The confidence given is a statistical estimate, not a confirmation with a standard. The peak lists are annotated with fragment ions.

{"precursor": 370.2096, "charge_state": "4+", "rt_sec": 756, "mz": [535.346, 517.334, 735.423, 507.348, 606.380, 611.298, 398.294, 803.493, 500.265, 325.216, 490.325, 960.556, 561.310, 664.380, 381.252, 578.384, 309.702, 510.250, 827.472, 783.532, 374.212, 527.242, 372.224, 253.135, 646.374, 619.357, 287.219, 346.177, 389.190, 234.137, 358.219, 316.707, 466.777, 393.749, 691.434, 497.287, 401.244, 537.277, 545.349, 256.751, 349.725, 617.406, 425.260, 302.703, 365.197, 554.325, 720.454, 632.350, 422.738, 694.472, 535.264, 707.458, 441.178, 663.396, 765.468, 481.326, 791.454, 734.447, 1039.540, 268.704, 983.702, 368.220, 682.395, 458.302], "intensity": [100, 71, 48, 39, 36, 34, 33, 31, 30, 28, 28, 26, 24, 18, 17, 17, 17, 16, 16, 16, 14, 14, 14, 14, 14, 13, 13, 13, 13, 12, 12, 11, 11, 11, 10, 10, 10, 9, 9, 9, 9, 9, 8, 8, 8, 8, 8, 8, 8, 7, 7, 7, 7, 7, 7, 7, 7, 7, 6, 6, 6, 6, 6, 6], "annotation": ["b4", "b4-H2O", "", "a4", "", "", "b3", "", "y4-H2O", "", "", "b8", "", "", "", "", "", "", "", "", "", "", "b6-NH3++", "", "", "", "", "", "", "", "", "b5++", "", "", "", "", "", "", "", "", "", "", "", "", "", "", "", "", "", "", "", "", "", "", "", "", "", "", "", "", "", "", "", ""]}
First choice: RLKHPQAEEIEK
Conf.: moderate
Competing matches: nothing close

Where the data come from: The sample was prepared from Homo sapiens. Experimental condition: material: esophageal biopsy. Protease used: trypsin. Recorded on timsTOF Pro 2.